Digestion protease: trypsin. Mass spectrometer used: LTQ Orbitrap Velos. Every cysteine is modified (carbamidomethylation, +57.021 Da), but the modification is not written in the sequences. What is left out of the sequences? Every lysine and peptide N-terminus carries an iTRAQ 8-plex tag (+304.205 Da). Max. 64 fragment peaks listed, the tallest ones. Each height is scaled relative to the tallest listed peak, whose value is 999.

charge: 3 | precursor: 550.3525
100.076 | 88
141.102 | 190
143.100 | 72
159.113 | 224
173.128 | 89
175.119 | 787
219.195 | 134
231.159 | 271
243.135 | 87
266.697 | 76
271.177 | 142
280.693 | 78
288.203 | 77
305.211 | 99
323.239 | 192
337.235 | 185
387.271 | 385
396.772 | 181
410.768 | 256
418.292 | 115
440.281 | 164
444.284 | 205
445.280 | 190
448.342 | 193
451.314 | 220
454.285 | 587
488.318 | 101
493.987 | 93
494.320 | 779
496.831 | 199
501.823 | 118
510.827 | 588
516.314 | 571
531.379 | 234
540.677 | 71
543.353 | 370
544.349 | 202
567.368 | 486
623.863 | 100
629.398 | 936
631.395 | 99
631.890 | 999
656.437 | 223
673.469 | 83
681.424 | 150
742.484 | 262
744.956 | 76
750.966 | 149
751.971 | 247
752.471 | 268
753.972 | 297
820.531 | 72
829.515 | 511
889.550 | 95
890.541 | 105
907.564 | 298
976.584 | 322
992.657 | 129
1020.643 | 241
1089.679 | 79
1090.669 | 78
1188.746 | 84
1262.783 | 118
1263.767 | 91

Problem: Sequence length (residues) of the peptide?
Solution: The peptide has 11 residues.

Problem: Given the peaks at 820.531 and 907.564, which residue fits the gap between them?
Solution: The residue matching the gap of 87.033 is serine (S), residue mass 87.032.

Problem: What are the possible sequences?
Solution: {"RVIFSILEVIR": "99%"}

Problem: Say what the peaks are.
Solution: 631.890 b8++; 629.398 y5+; 175.119 y1+; 510.827 b6++; 454.285 b5++; 516.314 y4+; 829.515 y7+; 567.368 b7++; 387.271 y3+; 543.353 b2-NH3+; 976.584 y8+; 907.564 b5+; 231.159 b1++; 742.484 y6+; 410.768 b4++; 1020.643 b6+; 656.437 b3-NH3+; 544.349 p-H2O+++; 445.280 b5-H2O++; 337.235 b3++; 681.424 b9++; 271.177 y2-NH3+; 992.657 a6+; 1262.783 b8+; 501.823 b6-H2O++; 890.541 b5-NH3+; 305.211 whole tag; 889.550 b5-H2O+; 243.135 internal-LE; 1188.746 y10+; 673.469 b3+; 1089.679 y9+; 280.693 b2++; 288.203 y2+; 820.531 b4+

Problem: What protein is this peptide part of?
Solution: histone acetyltransferase (PHATRDRAFT_45703, B7FYK8), residues 557 to 567.

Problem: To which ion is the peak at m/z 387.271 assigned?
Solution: m/z 387.271 represents y3+, namely the last 3 residues (VIR), charge 1+.

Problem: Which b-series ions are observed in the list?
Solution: b1, b2, b3, b4, b5, b6, b7, b8 and b9.

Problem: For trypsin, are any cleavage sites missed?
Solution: Yes; the enzyme missed 1, after R1.